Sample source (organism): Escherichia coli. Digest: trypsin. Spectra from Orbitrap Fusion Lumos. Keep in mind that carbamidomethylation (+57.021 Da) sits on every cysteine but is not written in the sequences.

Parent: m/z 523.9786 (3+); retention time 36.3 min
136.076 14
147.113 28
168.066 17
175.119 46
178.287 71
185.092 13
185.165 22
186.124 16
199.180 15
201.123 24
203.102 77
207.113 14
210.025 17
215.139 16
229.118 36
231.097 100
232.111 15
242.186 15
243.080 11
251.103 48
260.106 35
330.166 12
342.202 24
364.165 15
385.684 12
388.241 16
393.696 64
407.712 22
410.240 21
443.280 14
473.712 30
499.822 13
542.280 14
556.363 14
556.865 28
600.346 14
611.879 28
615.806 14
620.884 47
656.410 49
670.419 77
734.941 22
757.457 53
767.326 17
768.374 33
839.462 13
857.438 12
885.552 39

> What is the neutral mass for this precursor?
1568.914 Da, where the mass equals 3 times (m/z − 1.00728).

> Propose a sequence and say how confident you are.
TEVELLKTPNLGKK
Assignment confidence: near certain, 99%

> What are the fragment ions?
y1 (147.113), y6 (656.410), y7 (757.457), y8 (885.552), y8^2+ (443.280), y9^2+ (499.822), y10^2+ (556.363), y11^2+ (620.884), y12^2+ (670.419), y13^2+ (734.941), b2 (231.097), b3 (330.166), y11-H2O^2+ (611.879), a2 (203.102), int GK (186.124), int EV-CO (201.123), int EV (229.118), int LK (242.186), int VEL (342.202)

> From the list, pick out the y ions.
y1, y6, y7, y8, y9, y10, y11, y12 and y13.

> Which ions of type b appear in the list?
b2 and b3.